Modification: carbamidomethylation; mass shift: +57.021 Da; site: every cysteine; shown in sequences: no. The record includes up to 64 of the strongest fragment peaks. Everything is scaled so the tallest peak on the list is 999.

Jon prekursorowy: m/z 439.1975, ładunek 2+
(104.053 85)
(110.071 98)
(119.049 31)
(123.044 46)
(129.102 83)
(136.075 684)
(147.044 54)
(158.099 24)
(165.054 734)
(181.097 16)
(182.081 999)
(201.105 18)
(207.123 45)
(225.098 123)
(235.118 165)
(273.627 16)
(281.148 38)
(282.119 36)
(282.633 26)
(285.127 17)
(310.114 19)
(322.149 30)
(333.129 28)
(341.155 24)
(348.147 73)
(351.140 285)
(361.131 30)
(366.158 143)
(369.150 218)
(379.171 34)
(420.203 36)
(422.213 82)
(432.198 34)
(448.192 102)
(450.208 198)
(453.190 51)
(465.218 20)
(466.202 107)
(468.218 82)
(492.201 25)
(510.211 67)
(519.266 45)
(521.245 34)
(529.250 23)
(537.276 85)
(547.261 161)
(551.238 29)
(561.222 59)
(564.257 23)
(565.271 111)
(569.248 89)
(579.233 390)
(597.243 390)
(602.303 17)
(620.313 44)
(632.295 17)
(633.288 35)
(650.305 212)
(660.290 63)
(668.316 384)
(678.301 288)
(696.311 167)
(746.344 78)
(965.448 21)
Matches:
- MPHSGSVY (confidence 0.99)
Error: +0.5 ppm
Bonds covered: 6 of 7
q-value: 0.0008
Precursor neutral mass: 876.380 Da
Fragment assignments: 104.053 -> imm M, 110.071 -> imm H, 136.075 -> imm Y, 182.081 -> y1, 201.105 -> a2, 207.123 -> int(PH-CO), 225.098 -> int(HS), 235.118 -> int(PH), 281.148 -> y2, 282.119 -> int(HSG), 322.149 -> int(PHS), 348.147 -> b3-H2O, 366.158 -> b3, 369.150 -> int(HSGS), 379.171 -> int(PHSG), 453.190 -> b4, 466.202 -> int(PHSGS), 492.201 -> b5-H2O, 510.211 -> b5, 565.271 -> int(PHSGSV), 569.248 -> a6, 579.233 -> b6-H2O, 597.243 -> b6, 668.316 -> a7, 678.301 -> b7-H2O, 696.311 -> b7, 746.344 -> y7

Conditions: Experimental condition: organism: Homo sapiens infected with Mycobacterium bovis BCG; strain: THP-1; material: macrophage-like cells (PMA-differentiated); treatment: infection with BCG-GFP; extract: HLA class I-bound peptides (W6/32 immunoprecipitation); fraction: pooled odd HPLC fractions. These peptides were analyzed without prior protease digestion. The instrument was Orbitrap Fusion Lumos.